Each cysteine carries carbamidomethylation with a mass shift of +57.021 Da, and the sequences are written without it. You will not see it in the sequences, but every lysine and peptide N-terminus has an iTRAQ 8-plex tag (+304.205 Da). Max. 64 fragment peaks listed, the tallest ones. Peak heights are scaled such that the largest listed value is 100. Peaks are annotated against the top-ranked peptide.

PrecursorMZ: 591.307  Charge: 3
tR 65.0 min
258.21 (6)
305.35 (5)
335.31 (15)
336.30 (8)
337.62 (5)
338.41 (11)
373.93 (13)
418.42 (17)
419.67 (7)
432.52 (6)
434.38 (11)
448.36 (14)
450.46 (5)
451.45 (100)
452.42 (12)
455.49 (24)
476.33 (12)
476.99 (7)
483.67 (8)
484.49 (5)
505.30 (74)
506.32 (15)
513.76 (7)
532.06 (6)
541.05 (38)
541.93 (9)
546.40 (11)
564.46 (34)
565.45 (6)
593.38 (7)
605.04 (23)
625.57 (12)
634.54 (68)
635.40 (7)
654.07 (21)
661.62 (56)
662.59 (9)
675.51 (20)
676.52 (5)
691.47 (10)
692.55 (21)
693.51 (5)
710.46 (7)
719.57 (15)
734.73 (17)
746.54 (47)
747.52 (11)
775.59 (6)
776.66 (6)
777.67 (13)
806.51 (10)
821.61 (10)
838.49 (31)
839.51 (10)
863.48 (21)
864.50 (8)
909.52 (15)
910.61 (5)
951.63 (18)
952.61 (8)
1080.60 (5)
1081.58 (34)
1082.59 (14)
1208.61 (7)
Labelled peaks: y2 at 335.31, y3 at 448.36, y4 at 505.30, y6 at 691.47, y7 at 806.51, y8 at 863.48, y8²⁺ at 432.52, y9²⁺ at 513.76, b1 at 418.42, b2 at 546.40, b3 at 675.51, b4 at 746.54, b4²⁺ at 373.93, b5 at 909.52, b5²⁺ at 455.49, b7 at 1081.58, b9²⁺ at 634.54, b11²⁺ at 719.57, y10-NH3 at 1080.60, y11-H2O at 1208.61, y11-H2O²⁺ at 605.04, b9-H2O²⁺ at 625.57, b10-H2O²⁺ at 654.07, b11-H2O²⁺ at 710.46, y4 iso1 at 506.32, b3 iso1 at 676.52, b4 iso1 at 747.52, y8 iso1 at 864.50, b5 iso1 at 910.61, b7 iso1 at 1082.59
Candidate sequences:
#1 IQEAYGDVSGLCR - probable
Mods: only the fixed ones
Monoisotopic mass: 1770.8877 Da
Intensity explained: 52%
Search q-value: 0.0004
Order taken from the database: V8-S9, C12-R13

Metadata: Source organism: Rattus rattus. Conditions of this sample: material: INS-1E insulinoma cells; strain: INS-1E. Digestion protease: trypsin. Instrument and fragmentation method: LTQ Orbitrap Velos, CID. Low-resolution MS/MS; allow 0.5 m/z on fragment masses.